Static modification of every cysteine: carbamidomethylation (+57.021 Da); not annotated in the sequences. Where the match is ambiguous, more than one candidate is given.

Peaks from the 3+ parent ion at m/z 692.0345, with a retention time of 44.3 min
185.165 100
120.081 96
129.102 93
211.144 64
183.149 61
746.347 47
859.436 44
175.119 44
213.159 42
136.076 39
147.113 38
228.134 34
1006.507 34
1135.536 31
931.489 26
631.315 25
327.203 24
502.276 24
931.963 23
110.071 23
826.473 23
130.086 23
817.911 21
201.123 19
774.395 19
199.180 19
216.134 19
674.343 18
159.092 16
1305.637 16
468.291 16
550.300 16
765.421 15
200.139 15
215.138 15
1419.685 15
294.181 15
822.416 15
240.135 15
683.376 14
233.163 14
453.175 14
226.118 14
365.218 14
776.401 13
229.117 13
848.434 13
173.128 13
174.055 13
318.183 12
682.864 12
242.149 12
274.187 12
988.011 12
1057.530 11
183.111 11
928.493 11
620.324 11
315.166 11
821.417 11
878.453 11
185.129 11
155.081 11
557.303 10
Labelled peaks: {"y1": 147.113, "y2": 294.181, "y3": 365.218, "y3++": 183.111, "y4": 502.276, "y5": 631.315, "y6": 746.347, "y7": 859.436, "y8": 1006.507, "y9": 1135.536, "y11": 1305.637, "y12": 1419.685, "y13++": 774.395, "y14++": 817.911, "y16++": 931.489, "y17++": 988.011, "b2": 213.159, "b3": 327.203, "b8": 826.473, "y1-H2O": 129.102, "y1-NH3": 130.086, "a2": 185.165, "internal LS-CO": 173.128, "internal LN-CO": 200.139, "internal LS": 201.123, "internal SK": 216.134, "internal LN": 228.134, "internal ID": 229.117, "internal NLS": 315.166, "internal DEHA": 453.175, "H immonium": 110.071, "F immonium": 120.081}
Shortlist:
#1 VLNLSKNGIEFIDEHAFK (0.99)
Chemical formula: C95H148N24O28; Calculated mass: 2073.0895 Da; Error: -3.8 ppm; Bonds covered: 17 of 17; Neutral mass: 2073.082 Da

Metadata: Fragmentation by HCD. The sample consists of synthetic peptides.